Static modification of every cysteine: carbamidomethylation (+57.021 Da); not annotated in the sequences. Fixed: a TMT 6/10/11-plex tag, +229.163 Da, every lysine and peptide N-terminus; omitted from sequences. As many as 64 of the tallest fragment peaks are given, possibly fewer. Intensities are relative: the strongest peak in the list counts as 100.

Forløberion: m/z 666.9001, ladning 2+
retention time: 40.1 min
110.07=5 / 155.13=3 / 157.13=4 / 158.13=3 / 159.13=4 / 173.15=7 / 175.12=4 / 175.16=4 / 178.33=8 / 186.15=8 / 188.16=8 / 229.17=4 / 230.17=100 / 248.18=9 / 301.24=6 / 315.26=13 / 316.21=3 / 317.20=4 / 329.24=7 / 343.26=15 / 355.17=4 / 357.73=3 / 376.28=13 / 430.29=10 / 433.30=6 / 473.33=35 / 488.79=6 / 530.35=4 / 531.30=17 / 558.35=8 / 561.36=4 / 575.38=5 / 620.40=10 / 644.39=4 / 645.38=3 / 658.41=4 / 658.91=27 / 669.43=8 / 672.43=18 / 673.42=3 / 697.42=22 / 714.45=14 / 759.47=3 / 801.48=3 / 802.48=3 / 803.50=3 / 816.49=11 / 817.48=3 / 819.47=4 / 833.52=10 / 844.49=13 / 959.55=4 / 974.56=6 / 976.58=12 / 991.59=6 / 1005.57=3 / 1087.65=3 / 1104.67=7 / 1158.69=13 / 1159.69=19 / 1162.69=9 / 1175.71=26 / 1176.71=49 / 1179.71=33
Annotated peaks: 376.28 (y1 +K); 433.30 (y2 +G); 561.36 (y3 +Q); 329.24 (b1 +V); 531.30 (b3 +SD); 644.39 (b4 +L); 301.24 (a1); 230.17 (cleaved tag)
Call: VSDLQQGK
How sure: fairly high
Mods: only the fixed ones
Formula: C52[13C]8H103N13[15N]2O18
Calculated monoisotopic mass: 1331.7815 Da
Explained intensity: 23%
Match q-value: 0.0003
Protein's organism: Homo sapiens
Stretches of unproven order: S2-D3

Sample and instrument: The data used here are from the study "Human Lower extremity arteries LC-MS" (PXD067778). Source species: Homo sapiens. Recorded for this sample: material: lower extremity artery. The proteins had been digested by trypsin. The peptide ions were fragmented by HCD; the mass spectrometer was TripleTOF 5600.